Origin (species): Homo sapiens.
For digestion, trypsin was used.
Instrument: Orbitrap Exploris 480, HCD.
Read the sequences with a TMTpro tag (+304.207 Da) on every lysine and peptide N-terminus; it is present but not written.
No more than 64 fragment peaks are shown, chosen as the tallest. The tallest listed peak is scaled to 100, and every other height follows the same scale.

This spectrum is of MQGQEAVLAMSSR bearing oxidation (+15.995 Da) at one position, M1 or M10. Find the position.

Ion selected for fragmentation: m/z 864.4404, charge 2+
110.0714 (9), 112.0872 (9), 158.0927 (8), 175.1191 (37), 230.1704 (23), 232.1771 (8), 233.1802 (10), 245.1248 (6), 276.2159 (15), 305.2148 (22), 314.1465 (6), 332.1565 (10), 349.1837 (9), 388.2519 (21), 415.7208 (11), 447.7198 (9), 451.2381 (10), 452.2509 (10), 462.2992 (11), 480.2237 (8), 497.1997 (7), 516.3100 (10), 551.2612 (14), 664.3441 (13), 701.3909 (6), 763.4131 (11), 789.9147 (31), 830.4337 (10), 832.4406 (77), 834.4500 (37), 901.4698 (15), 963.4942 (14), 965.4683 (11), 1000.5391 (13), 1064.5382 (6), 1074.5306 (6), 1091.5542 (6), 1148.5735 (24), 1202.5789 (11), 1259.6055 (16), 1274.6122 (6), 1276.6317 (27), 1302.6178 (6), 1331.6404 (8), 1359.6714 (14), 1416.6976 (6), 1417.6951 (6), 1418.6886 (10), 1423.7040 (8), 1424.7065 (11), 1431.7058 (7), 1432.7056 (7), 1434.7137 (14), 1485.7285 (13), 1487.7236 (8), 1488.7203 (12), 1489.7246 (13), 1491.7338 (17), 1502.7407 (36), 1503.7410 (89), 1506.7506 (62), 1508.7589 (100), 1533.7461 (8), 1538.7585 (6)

It is M1, and not M10, that fits y8 at 834.4500, y11 at 1148.5735 and y12 at 1276.6317. M1 carries the modification: M[+15.9949]QGQEAVLAMSSR.

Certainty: 0.99
Fragment matches: y1 (175.1191), y3 (349.1837), y4 (480.2237), y5 (551.2612), y6 (664.3441), y7 (763.4131), y8 (834.4500), y9 (963.4942), y10 (1091.5542), y11 (1148.5735), y12 (1276.6317), b1 (452.2509), b6 (965.4683), b7 (1064.5382), y1-NH3 (158.0927), y2-NH3 (245.1248), y3-NH3 (332.1565), y10-NH3 (1074.5306), y12-NH3 (1259.6055), b2-CH4SO (516.3100), b4-CH4SO (701.3909), b5-CH4SO (830.4337), b6-CH4SO (901.4698), b7-CH4SO (1000.5391), parent-CH4SO^2+ (832.4406), int(QGQ) (314.1465), R-NH3 immonium (112.0872), cleaved tag (305.2148)